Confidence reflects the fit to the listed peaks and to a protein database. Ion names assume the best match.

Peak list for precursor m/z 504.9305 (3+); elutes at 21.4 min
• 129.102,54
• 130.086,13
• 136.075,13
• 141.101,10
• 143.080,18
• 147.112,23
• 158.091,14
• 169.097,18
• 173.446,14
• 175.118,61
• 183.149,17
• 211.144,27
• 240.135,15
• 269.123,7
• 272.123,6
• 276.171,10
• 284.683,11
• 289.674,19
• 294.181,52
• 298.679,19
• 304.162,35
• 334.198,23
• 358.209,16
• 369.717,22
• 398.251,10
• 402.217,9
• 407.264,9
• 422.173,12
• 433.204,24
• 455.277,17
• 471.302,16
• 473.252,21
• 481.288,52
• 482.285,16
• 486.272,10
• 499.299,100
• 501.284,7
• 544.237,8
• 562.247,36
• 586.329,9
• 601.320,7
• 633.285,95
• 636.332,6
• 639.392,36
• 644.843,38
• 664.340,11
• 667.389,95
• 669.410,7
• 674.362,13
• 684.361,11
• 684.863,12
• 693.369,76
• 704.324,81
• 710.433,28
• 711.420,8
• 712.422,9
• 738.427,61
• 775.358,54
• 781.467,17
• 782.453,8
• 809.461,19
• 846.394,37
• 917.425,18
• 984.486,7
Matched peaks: 175.118 (y(1) +R), 304.162 (y(2) +E), 433.204 (y(3) +E), 562.247 (y(4) +E), 633.285 (y(5) +A), 704.324 (y(6) +A), 775.358 (y(7) +A), 846.394 (y(8) +A), 917.425 (y(9) +A), 398.251 (b(4)), 499.299 (b(5) +T), 298.679 (b(6)^2+ +P), 667.389 (b(7) +A), 334.198 (b(7)^2+), 738.427 (b(8) +A), 369.717 (b(8)^2+), 809.461 (b(9) +A), 158.091 (y(1)-NH3), 544.237 (y(4)-H2O), 481.288 (b(5)-H2O), 289.674 (b(6)-H2O^2+), 471.302 (a(5)), 639.392 (a(7)), 710.433 (a(8)), 781.467 (a(9)), 141.101 (int(PA-CO)), 143.080 (int(AA)), 169.097 (int(PA)), 240.135 (int(PAA)), 272.123 (int(AAE))
Match: RAVATPAAAAAEEER - confident, 99%
Modifications: none
Calculated mass: 1511.7692 Da
Mass error: +0.3 ppm
Intensity explained: 64%
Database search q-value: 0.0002
Protein match: Large neutral amino acids transporter small subunit 1 (Slc7a5, Q9Z127)
Position in protein: 9-23
Observed mass: 1511.770 Da

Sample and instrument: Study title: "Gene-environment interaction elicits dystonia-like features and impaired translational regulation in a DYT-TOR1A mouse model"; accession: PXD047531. The sample was taken from Mus musculus. The study tests whether a peripheral nerve crush injury triggers dystonia-like movement in mice carrying the DYT-TOR1A knock-in mutation, compared with wild-type mice. Cortex, striatum and cerebellum from injured and naive animals were profiled by proteomics as part of a multi-omic analysis. Recorded for this sample: material: cerebral cortex; treatment: naive (no nerve injury); fraction: 5. Protease used: trypsin. Instrument and fragmentation method: Orbitrap Fusion, HCD.